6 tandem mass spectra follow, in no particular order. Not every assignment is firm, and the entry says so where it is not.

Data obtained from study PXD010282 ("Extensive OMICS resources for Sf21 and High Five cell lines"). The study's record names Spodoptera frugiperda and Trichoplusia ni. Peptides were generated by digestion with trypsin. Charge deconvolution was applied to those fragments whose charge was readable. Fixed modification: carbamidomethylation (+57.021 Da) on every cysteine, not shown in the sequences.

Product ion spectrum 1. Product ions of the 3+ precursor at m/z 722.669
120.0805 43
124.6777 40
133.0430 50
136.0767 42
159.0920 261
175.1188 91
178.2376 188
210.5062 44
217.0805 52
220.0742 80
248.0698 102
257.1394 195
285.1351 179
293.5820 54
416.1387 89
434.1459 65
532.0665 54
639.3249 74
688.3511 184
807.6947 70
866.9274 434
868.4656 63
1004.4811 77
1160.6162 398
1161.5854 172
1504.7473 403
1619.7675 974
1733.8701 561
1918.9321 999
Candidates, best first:
1. CSWLDEVRYPELGEDAAR (0.90)
Fragment matches:
mz,ion
1918.9321,y16+
1619.7675,y14+
866.9274,y15++
1504.7473,y13+
159.0920,immonium W
688.3511,y12++
248.0698,b2+
175.1188,y1+
416.1387,b3-H2O+
220.0742,a2+
434.1459,b3+
133.0430,a1+
136.0767,immonium Y

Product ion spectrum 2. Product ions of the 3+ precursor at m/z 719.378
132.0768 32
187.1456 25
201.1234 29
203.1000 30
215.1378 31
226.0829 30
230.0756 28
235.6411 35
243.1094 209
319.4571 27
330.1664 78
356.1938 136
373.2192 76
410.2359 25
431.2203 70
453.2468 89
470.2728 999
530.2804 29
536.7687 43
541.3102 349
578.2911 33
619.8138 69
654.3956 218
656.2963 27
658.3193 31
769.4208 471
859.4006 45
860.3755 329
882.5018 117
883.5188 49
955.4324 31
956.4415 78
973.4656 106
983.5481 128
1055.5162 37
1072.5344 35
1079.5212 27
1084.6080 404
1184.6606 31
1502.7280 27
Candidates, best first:
1. NQLSNTSDIVTTLDLAPPTR (0.99)
Fragment matches:
mz,ion
470.2728,y4+
769.4208,y7+
1084.6080,y10+
541.3102,y5+
860.3755,b8+
654.3956,y6+
243.1094,b2+
356.1938,b3+
983.5481,y9+
882.5018,y8+
973.4656,b9+
453.2468,y4-NH3+
330.1664,internal TLD
956.4415,b9-NH3+
373.2192,y3+
1055.5162,b10-NH3+
235.6411,y4++
1072.5344,b10+
215.1378,internal TL
955.4324,b9-H2O+
658.3193,b6+
226.0829,b2-NH3+
201.1234,internal LS
1502.7280,b14+
187.1456,internal TL-CO

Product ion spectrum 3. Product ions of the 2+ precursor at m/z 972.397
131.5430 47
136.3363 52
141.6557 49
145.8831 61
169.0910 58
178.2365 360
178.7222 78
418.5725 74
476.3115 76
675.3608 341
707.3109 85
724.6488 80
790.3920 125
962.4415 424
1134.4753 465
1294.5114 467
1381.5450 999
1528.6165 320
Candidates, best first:
1. ATDGAFSCGDGDDGLACVR (0.90)
Fragment matches:
mz,ion
1381.5450,y13+
1294.5114,y12+
1134.4753,y11+
962.4415,y9+
675.3608,y6+
1528.6165,y14+
790.3920,y7+

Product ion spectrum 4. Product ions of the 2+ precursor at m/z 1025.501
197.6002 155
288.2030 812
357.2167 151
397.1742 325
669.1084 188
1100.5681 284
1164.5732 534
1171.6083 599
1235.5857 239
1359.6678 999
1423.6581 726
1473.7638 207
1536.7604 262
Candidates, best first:
1. ELGDVLGMATAQM(ox)NISDLR (0.90)
Fragment matches:
mz,ion
1359.6678,y13-CH4SO+
288.2030,y2+
1423.6581,y13+
1171.6083,y11-CH4SO+
1164.5732,y10+
397.1742,b4-H2O+
1100.5681,y10-CH4SO+
1536.7604,y14+
1235.5857,y11+

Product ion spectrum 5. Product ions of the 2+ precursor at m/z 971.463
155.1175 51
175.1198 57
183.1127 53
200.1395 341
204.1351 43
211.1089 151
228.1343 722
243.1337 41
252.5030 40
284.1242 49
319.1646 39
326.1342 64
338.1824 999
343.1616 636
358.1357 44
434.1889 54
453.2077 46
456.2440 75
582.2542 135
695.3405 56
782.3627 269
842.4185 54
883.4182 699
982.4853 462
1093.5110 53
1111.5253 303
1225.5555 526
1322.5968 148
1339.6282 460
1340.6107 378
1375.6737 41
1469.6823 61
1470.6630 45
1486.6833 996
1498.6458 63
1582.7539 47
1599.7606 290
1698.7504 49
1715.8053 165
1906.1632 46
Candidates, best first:
1. NLDLFNNEVTSIEDYR (0.99)
Fragment matches:
mz,ion
338.1824,y2+
1486.6833,y12+
228.1343,b2+
883.4182,y7+
343.1616,b3+
1225.5555,y10+
982.4853,y8+
1339.6282,y11+
200.1395,a2+
1111.5253,y9+
1599.7606,y13+
782.3627,y6+
211.1089,b2-NH3+
1322.5968,y11-NH3+
582.2542,y4+
456.2440,b4+
326.1342,b3-NH3+
1469.6823,y12-NH3+
175.1198,y1+
695.3405,y5+
1093.5110,y9-H2O+
1582.7539,y13-NH3+
453.2077,y3+
358.1357,internal NNE
243.1337,internal IE

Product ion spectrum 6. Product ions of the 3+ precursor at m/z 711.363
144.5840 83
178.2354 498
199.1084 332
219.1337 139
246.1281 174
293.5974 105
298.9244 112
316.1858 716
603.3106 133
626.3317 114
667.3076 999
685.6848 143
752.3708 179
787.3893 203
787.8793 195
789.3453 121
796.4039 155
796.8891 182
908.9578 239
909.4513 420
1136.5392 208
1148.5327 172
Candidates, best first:
1. RSESTHLSTHPLSSAPQPTV (0.60)
Fragment matches:
mz,ion
316.1858,y3+
909.4513,b17++ 13C
908.9578,b17++
1136.5392,b10+
787.3893,b15-H2O++
787.8793,b15-NH3++
752.3708,b14-NH3++
796.4039,b15++
219.1337,y2+